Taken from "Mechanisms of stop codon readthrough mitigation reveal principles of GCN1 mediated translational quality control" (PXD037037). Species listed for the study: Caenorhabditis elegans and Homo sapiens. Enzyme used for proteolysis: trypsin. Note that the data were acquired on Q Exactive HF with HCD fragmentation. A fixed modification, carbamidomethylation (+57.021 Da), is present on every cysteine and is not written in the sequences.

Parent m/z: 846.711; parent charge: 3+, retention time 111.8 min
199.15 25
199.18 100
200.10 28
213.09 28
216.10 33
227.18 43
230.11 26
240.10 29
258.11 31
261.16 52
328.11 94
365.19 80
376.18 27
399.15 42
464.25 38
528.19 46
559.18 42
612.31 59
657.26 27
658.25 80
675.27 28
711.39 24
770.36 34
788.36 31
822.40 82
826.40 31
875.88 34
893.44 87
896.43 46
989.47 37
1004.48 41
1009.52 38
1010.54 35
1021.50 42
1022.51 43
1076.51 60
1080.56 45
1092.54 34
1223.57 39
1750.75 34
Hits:
#1 QEGM[Oxidation]NVIPDDAEFSYDVHVDNK	99%
Modified residues: oxidation on M4 | Chemical formula: C108H160N28O41S | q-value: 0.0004 | Order taken from the database: Q1-E2, G3-V6, P8-E12, H18-V19, N21-K22
Fragment assignments: [(213.09, "int. PD"), (230.11, "a2"), (240.10, "b2-H2O"), (258.11, "b2"), (261.16, "y2"), (328.11, "int. PDD"), (376.18, "y3"), (399.15, "int. PDDA"), (528.19, "int. PDDAE"), (559.18, "b5-NH3"), (612.31, "y5"), (657.26, "b6-H2O"), (658.25, "b6-NH3"), (675.27, "b6"), (711.39, "y6"), (770.36, "b7-H2O"), (788.36, "b7"), (826.40, "y7"), (875.88, "y15^2"), (989.47, "y8"), (1076.51, "y9"), (1223.57, "y10"), (1750.75, "y15")]
Probably mixed in: LISGEHMGALAM[Oxidation]SEAQAGSDVVSMK/3 at m/z 845.74, with b2 227.18, y3 365.19, y4 464.25, y8 822.40, y9 893.44, b9 896.43, b10 1009.52, y10 1021.50, b11 1080.56, y11 1092.54